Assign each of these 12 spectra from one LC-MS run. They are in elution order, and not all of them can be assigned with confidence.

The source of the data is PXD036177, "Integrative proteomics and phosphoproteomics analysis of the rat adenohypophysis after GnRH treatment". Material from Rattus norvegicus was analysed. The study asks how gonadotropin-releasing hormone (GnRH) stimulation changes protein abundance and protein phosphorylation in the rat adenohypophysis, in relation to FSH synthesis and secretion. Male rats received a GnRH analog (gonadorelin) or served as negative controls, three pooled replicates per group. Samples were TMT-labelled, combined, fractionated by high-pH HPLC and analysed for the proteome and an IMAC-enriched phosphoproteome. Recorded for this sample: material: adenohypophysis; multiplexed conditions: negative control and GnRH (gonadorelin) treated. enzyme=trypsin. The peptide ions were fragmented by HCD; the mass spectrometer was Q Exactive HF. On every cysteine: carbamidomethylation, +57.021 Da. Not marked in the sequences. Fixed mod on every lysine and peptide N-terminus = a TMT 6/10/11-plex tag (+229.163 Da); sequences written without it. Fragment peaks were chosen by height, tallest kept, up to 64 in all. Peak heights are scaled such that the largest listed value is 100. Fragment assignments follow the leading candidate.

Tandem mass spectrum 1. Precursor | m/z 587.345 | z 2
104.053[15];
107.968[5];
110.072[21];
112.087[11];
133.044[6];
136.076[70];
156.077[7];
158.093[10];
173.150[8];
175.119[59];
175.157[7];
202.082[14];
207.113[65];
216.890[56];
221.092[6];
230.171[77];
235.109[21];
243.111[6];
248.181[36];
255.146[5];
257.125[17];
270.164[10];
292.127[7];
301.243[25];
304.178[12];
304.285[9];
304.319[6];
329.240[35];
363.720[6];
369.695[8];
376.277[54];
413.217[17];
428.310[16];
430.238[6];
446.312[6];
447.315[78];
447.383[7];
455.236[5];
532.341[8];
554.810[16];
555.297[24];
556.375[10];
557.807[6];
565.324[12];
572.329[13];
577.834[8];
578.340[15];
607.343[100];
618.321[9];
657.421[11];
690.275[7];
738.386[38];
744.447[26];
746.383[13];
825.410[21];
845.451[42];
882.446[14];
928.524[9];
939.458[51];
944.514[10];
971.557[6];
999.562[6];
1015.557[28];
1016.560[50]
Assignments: 175.119 -> y1; 430.238 -> y4; 618.321 -> y6; 746.383 -> y7; 845.451 -> y8; 329.240 -> b1; 428.310 -> b2; 556.375 -> b3; 657.421 -> b4; 744.447 -> b5; 928.524 -> b7; 999.562 -> b8; 158.093 -> y1-17; 413.217 -> y4-17; 207.113 -> y4-17(2+); 301.243 -> a1; 578.340 -> prec-18(2+); 112.087 -> immonium R-17; 230.171 -> tag ion
Peptide call: VVQTSPSAR (0.99)
Neutral mass: 1172.675 Da; Residues whose order the peaks leave open: P6-S7

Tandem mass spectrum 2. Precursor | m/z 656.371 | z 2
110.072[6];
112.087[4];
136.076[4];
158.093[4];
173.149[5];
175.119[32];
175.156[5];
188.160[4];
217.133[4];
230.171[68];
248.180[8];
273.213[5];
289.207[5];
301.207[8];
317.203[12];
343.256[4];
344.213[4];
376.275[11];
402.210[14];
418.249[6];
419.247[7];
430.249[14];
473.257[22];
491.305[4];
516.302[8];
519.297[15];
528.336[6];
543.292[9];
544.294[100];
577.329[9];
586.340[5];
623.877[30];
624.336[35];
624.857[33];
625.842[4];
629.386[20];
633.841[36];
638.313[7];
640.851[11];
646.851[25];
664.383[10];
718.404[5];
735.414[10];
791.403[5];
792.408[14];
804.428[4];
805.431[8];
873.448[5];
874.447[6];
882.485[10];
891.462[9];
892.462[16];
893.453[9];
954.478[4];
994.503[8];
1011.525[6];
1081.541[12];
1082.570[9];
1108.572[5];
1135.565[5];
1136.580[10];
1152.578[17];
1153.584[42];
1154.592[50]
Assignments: 376.275 -> y1; 664.383 -> y4; 735.414 -> y5; 882.485 -> y6; 1011.525 -> y7; 301.207 -> b1; 430.249 -> b2; 718.404 -> y5-17; 994.503 -> y7-17; 273.213 -> a1; 230.171 -> tag ion
Peptide call: AEFASSNK (0.90)
Source protein: Leucine zipper transcription factor-like protein 1 (Lztfl1, Q562C6); Organism: Rattus norvegicus; Neutral mass: 1310.727 Da; Residues whose order the peaks leave open: S5-N7

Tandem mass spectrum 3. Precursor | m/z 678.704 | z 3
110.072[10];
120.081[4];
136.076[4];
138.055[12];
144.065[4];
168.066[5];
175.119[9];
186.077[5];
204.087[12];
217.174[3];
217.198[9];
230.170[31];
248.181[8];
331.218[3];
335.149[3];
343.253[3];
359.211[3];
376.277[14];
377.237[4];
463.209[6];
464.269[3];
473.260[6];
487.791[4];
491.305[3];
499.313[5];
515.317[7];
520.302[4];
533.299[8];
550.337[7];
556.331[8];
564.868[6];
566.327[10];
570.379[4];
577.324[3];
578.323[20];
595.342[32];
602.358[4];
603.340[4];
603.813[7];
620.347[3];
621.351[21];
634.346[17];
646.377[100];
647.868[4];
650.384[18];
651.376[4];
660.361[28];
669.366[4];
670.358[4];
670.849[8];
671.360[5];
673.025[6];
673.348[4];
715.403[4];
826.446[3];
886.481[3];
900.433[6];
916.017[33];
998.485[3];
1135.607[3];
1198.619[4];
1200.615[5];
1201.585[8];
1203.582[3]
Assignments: 376.277 -> y1; 491.305 -> y2; 715.403 -> y4; 473.260 -> b7(2+); 603.813 -> b9(2+); 660.361 -> b10(2+); 650.384 -> b4-18; 651.376 -> b4-17; 673.025 -> prec-17(3+); 110.072 -> immonium H; 120.081 -> immonium F; 136.076 -> immonium Y; 230.170 -> tag ion
Peptide call: RGPQGYGFNLHSDK (0.90)
Source protein: Na(+)/H(+) exchange regulatory cofactor NHE-RF2 (Nherf2, Q920G2); Organism: Rattus norvegicus; Neutral mass: 2033.090 Da; Residues whose order the peaks leave open: R1-G7, F8-N9, H11-S12

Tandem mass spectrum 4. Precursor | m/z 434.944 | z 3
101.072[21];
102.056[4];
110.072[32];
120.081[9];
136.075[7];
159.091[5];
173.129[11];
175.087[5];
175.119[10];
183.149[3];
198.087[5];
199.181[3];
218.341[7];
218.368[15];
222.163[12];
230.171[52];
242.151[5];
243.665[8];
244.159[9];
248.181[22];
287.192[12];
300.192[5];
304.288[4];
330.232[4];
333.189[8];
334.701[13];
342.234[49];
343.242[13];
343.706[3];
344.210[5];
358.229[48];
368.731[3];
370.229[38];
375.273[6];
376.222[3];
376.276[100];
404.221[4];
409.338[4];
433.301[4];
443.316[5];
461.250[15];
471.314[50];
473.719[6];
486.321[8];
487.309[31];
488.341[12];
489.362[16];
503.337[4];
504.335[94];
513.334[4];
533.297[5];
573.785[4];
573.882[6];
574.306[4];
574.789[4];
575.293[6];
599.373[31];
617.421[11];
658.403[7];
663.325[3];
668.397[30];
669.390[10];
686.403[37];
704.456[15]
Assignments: 376.276 -> y1; 504.335 -> y2; 617.421 -> y3; 704.456 -> y4; 358.229 -> b1; 471.314 -> b2; 599.373 -> b3; 686.403 -> b4; 486.321 -> y2-18; 487.309 -> y2-17; 244.159 -> y2-17(2+); 668.397 -> b4-18; 330.232 -> a1; 443.316 -> a2; 242.151 -> int IQ; 101.072 -> immonium Q; 230.171 -> tag ion
Peptide call: QIQSLQK (0.99)
Source protein: cAMP-dependent protein kinase type I-alpha regulatory subunit (Prkar1a, P09456); Organism: Rattus norvegicus; Neutral mass: 1301.810 Da; Residues whose order the peaks leave open: none

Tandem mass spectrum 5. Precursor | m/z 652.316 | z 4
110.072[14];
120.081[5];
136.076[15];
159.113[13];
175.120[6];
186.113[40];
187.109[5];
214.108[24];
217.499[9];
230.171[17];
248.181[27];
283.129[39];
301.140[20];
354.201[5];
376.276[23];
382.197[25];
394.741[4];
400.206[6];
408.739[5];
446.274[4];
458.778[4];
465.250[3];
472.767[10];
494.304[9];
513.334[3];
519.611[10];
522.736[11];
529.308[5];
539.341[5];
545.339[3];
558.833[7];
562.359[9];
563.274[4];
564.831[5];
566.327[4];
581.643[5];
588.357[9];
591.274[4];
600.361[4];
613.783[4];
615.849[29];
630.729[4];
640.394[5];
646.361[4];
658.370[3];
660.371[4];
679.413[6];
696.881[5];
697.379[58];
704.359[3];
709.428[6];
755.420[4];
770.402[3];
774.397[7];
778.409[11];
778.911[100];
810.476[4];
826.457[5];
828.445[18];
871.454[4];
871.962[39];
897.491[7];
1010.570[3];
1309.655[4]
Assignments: 175.120 -> y1; 446.274 -> y4; 545.339 -> y5; 660.371 -> y6; 591.274 -> b3; 704.359 -> b4; 563.274 -> a3; 110.072 -> immonium H; 230.171 -> tag ion
Peptide call: NSCIVCNMGHSNTEIDVASLR (0.90)
Source protein: Adenosylhomocysteinase-like 2 (Ahcyl2, A0A8I6ABA9); Organism: Rattus norvegicus; Neutral mass: 2605.235 Da; Residues whose order the peaks leave open: N1-C3, V5-I15, A18-L20

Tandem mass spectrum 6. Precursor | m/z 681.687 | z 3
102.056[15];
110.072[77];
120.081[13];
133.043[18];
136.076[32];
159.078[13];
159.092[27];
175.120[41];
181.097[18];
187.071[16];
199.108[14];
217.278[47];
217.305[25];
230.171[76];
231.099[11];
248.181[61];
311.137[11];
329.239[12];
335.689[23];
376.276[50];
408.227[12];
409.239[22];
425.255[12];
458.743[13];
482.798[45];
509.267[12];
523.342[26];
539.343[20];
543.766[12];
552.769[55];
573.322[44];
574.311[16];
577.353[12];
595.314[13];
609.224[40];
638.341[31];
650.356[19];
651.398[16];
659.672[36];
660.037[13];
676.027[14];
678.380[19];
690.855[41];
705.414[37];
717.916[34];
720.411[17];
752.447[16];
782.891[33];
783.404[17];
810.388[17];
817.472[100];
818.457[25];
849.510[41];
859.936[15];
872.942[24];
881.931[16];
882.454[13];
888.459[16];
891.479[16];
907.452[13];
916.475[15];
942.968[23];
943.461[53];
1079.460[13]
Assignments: 175.120 -> y1; 609.224 -> y4; 1079.460 -> y8; 329.239 -> b1; 482.798 -> b4(2+); 539.343 -> b5(2+); 717.916 -> b8(2+); 651.398 -> b7-18(2+); 102.056 -> immonium E; 133.043 -> immonium C(cam); 136.076 -> immonium Y; 230.171 -> tag ion
Peptide call: VYKDLLEDCCNR (0.90)
Source protein: Afamin (Afm, P36953); Organism: Rattus norvegicus; Neutral mass: 2042.039 Da; Residues whose order the peaks leave open: Y2-D4, L6-D8, C9-N11

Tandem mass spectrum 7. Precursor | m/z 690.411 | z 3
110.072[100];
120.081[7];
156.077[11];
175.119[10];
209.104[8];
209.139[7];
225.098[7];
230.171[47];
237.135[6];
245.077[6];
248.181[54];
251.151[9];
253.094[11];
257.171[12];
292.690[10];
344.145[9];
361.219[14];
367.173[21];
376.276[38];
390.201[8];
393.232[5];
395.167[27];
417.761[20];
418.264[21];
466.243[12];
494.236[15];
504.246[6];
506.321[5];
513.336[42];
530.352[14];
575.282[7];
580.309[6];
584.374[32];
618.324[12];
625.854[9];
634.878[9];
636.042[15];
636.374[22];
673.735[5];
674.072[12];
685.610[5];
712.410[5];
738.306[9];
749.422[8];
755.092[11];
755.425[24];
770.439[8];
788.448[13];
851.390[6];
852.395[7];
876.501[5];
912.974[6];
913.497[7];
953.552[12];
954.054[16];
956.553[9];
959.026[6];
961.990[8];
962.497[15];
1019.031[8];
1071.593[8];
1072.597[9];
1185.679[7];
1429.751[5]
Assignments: 376.276 -> y1; 530.352 -> y3; 393.232 -> b1; 506.321 -> b2; 770.439 -> b8(2+); 230.171 -> tag ion
Peptide call: YIAWYQQKPGK (0.45); else YLAWYQQKPGK (0.45)
Neutral mass: 2068.211 Da

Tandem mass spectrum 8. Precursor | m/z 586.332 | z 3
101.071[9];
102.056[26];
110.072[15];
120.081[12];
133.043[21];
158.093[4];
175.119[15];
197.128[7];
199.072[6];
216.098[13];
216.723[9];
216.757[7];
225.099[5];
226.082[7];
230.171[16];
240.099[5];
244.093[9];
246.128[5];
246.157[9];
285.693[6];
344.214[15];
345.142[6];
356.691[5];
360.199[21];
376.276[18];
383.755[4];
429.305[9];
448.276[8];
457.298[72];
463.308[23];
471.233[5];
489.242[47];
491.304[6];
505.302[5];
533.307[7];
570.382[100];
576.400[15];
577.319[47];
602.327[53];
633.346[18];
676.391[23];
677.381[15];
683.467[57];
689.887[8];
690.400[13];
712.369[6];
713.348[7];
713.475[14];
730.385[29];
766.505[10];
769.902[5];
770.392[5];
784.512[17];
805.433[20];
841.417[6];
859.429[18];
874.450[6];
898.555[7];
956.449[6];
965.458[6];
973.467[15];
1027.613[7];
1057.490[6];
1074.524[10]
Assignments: 175.119 -> y1; 246.157 -> y2; 360.199 -> y3; 489.242 -> y4; 602.327 -> y5; 730.385 -> y6; 859.429 -> y7; 973.467 -> y8; 1074.524 -> y9; 344.214 -> b1; 457.298 -> b2; 570.382 -> b3; 683.467 -> b4; 784.512 -> b5; 898.555 -> b6; 158.093 -> y1-17; 471.233 -> y4-18; 712.369 -> y6-18; 356.691 -> y6-18(2+); 841.417 -> y7-18; 956.449 -> y8-17; 1057.490 -> y9-17; 766.505 -> b5-18; 429.305 -> a2; 216.098 -> int TN; 226.082 -> int NE-18; 244.093 -> int NE; 345.142 -> int TNE; 101.071 -> immonium Q; 102.056 -> immonium E; 230.171 -> tag ion
Peptide call: NILLTNEQLENAR (0.99)
Source protein: Sideroflexin-1 (Sfxn1, Q63965); Organism: Rattus norvegicus; Neutral mass: 1755.974 Da; Residues whose order the peaks leave open: none
Looks chimeric with: FAEVECLAESHQHLSK, charge 4, m/z 586.56; its peaks: 376.276 -> y1; 448.276 -> b2; 463.308 -> y2; 577.319 -> b3; 676.391 -> b4; 805.433 -> b5; 965.458 -> b6

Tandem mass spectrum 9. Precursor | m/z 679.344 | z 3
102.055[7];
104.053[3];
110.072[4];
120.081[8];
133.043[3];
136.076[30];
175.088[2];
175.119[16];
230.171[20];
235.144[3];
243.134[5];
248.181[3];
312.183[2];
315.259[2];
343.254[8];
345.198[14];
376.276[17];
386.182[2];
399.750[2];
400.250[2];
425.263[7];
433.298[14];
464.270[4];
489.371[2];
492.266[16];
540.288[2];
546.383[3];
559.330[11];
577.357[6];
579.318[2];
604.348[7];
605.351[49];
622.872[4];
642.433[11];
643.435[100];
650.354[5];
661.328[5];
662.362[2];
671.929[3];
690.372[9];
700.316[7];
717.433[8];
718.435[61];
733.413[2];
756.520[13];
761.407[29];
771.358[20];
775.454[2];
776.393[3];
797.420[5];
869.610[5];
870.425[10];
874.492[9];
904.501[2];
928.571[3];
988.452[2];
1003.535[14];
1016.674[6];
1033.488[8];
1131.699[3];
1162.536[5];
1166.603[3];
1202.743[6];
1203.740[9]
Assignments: 175.119 -> y1; 425.263 -> y3; 540.288 -> y4; 700.316 -> y5; 771.358 -> y6; 386.182 -> y6(2+); 870.425 -> y7; 1033.488 -> y8; 1162.536 -> y9; 343.254 -> b1; 559.330 -> b3; 690.372 -> b4; 761.407 -> b5; 874.492 -> b6; 1003.535 -> b7; 1166.603 -> b8; 315.259 -> a1; 733.413 -> a5; 102.055 -> immonium E; 104.053 -> immonium M; 110.072 -> immonium H; 133.043 -> immonium C(cam); 136.076 -> immonium Y; 230.171 -> tag ion
Peptide call: ITDMALEYVACDLHR (0.99)
Source protein: F-box/LRR-repeat protein 16 (Fbxl16, Q5MJ12); Organism: Rattus norvegicus; Neutral mass: 2035.010 Da; Residues whose order the peaks leave open: T2-D3, L13-H14

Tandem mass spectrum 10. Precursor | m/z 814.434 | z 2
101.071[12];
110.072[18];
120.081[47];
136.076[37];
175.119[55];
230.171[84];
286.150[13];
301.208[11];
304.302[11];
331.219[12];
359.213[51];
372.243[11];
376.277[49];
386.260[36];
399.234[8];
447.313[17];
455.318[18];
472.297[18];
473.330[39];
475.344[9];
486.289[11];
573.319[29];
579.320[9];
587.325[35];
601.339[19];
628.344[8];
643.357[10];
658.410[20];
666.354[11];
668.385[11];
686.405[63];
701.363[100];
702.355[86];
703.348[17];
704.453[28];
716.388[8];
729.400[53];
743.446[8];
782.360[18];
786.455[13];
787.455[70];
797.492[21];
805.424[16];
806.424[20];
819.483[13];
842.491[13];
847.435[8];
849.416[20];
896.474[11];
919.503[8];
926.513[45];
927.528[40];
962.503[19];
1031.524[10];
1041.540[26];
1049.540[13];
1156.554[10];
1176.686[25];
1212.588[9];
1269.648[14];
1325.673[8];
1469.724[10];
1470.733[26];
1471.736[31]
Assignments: 175.119 -> y1; 1156.554 -> y10; 1269.648 -> y11; 359.213 -> b1; 472.297 -> b2; 601.339 -> b3; 729.400 -> b4; 842.491 -> b5; 1325.673 -> b10; 286.150 -> y2-17; 331.219 -> a1; 805.424 -> prec-18(2+); 101.071 -> immonium Q; 230.171 -> tag ion
Peptide call: EIEQLVGDDPQR (0.99)
Source protein: Dexamethasone-induced Ras-related protein 1 (Rasd1, Q9JKF8); Organism: Rattus norvegicus; Neutral mass: 1626.853 Da; Residues whose order the peaks leave open: V6-P10

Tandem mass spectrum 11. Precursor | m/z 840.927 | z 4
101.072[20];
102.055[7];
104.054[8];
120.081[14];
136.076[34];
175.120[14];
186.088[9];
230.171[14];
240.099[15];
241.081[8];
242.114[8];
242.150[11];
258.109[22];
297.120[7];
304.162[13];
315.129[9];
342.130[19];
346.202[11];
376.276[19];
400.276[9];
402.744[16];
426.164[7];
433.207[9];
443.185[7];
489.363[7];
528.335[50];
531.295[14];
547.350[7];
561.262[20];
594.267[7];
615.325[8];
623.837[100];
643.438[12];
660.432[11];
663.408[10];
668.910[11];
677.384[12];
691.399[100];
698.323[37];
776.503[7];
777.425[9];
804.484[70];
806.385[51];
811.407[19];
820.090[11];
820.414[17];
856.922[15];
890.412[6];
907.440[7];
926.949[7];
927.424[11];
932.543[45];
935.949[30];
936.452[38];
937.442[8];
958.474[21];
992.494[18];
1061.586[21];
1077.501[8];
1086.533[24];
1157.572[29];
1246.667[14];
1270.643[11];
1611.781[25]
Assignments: 175.120 -> y1; 304.162 -> y2; 433.207 -> y3; 561.262 -> y4; 698.323 -> y5; 811.407 -> y6; 958.474 -> y7; 1086.533 -> y8; 1157.572 -> y9; 1611.781 -> y13; 806.385 -> y13(2+); 856.922 -> y14(2+); 907.440 -> y15(2+); 935.949 -> y16(2+); 992.494 -> y17(2+); 400.276 -> b2; 528.335 -> b3; 691.399 -> b4; 804.484 -> b5; 932.543 -> b6; 1061.586 -> b7; 1246.667 -> b9; 926.949 -> y16-18(2+); 663.408 -> a4; 186.088 -> int QG; 240.099 -> int QE-18; 242.150 -> int IQ; 258.109 -> int QE; 297.120 -> int EQG-18; 315.129 -> int EQG; 342.130 -> int PED; 101.072 -> immonium Q; 102.055 -> immonium E; 104.054 -> immonium M; 120.081 -> immonium F; 136.076 -> immonium Y; 230.171 -> tag ion; 936.452 -> y16(2+) isotope
Peptide call: GIQYLQEQGMLGTTPEDIAQFLHQEER (0.99)
Neutral mass: 3359.679 Da; Residues whose order the peaks leave open: G1-I2, Q8-G9, P15-I18

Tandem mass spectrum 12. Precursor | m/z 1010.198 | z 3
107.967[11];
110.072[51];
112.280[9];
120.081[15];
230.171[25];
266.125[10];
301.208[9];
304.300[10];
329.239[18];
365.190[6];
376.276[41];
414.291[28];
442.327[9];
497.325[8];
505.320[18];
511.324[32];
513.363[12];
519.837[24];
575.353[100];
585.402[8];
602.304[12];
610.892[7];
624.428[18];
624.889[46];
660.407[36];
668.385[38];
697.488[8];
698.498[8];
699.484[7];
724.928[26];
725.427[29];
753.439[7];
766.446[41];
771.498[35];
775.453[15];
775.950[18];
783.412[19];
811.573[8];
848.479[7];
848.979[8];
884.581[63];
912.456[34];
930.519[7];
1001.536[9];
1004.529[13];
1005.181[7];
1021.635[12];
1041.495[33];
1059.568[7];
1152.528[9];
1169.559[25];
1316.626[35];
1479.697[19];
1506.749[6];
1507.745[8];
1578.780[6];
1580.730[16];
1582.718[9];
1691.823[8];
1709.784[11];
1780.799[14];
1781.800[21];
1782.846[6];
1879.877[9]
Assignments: 376.276 -> y1; 505.320 -> y2; 668.385 -> y3; 783.412 -> y4; 912.456 -> y5; 1041.495 -> y6; 1169.559 -> y7; 1316.626 -> y8; 1479.697 -> y9; 1580.730 -> y10; 1709.784 -> y11; 1780.799 -> y12; 1879.877 -> y13; 301.208 -> b1; 414.291 -> b2; 624.428 -> b4; 771.498 -> b5; 884.581 -> b6; 1021.635 -> b7; 511.324 -> b7(2+); 575.353 -> b8(2+); 624.889 -> b9(2+); 660.407 -> b10(2+); 724.928 -> b11(2+); 775.453 -> b12(2+); 930.519 -> b14(2+); 1152.528 -> y7-17; 766.446 -> b12-18(2+); 848.479 -> b13-17(2+); 1004.529 -> prec-17(3+); 266.125 -> int HQ; 110.072 -> immonium H; 120.081 -> immonium F; 230.171 -> tag ion; 725.427 -> b11(2+) isotope; 775.950 -> b12(2+) isotope; 848.979 -> b13-17(2+) isotope; 1781.800 -> y12 isotope
Peptide call: ALPLFLHQVAETYFQEEDYEK (0.99)
Source protein: Consortin, connexin sorting protein (Cnst, A0A8I5ZKG8); Organism: Rattus norvegicus; Neutral mass: 3027.572 Da; Residues whose order the peaks leave open: P3-L4